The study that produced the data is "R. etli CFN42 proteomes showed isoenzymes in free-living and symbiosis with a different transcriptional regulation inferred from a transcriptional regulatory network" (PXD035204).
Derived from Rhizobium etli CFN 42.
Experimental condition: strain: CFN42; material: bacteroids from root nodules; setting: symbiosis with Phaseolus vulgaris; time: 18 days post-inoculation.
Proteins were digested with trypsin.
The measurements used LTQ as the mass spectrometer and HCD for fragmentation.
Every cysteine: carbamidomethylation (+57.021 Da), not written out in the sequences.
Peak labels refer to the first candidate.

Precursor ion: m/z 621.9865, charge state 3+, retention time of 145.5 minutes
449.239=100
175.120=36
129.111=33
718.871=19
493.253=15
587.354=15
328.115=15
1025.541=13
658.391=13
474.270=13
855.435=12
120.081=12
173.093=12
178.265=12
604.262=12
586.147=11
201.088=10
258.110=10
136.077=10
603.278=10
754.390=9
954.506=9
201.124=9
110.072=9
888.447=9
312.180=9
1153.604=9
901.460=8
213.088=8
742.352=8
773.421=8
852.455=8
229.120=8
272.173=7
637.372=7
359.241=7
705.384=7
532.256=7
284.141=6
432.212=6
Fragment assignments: 175.120 [y1], 312.180 [y2], 742.352 [y6], 855.435 [y7], 954.506 [y8], 1025.541 [y9], 1153.604 [y10], 718.871 [y12++], 754.390 [y13++], 201.088 [b2], 258.110 [b3], 888.447 [y16-NH3++], 173.093 [a2], 110.072 [Imm-H]
Best candidate: AEGVAPWQAVIEATEHR, probability 99%
PTMs: none; Calculated mass: 1862.9275 Da; Mass error: +5.4 ppm; Explained intensity: 32%; Backbone bonds with an ion: 11 of 16; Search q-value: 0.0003; From protein: Probable efflux transporter protein, acriflavin resistance protein family (RHE_PF00284, Q2JZ12); Protein positions: 937-953; Taxon: Rhizobium etli; Measured neutral mass: 1862.938 Da; Order not shown by the fragments: A1-E2, P6-W7, E12-E15